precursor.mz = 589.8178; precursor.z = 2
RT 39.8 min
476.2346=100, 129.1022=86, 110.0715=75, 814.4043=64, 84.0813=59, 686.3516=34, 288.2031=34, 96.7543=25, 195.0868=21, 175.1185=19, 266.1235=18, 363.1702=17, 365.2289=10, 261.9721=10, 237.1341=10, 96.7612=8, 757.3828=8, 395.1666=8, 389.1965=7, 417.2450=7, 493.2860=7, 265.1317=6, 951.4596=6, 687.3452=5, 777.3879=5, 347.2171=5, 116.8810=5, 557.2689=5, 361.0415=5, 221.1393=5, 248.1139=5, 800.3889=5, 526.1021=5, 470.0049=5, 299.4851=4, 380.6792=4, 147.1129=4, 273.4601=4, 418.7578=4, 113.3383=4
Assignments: Imm-K-NH3 (84.0813), Imm-H (110.0715), y1 (175.1185), int. HG (195.0868), int. VH (237.1341), int. HGA (266.1235), y2 (288.2031), b3-H2O (347.2171), b3 (365.2289), y3 (417.2450), y9^2+ (476.2346), b5 (493.2860), y6 (686.3516), y7 (757.3828), y8 (814.4043), y9 (951.4596)
Interpretation: KVHGAPGDEIR
Probability: 99%
Elemental formula: C50H83N17O16 | Calculated mass: 1177.6204 Da | Matched intensity: 66% | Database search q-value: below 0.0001 | Source protein: Superoxide dismutase [Cu-Zn] (TRIADDRAFT_38351, B3S9R7) | Protein positions: 69-79 | Stretches of unproven order: K1-V2, P6-D8

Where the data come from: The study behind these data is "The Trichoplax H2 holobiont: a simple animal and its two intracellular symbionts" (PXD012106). The sample was prepared from Trichoplax sp. H2. Sample conditions: material: whole animals. Enzymatic digestion was performed using trypsin. Precursors were fragmented using HCD; instrument: Q Exactive.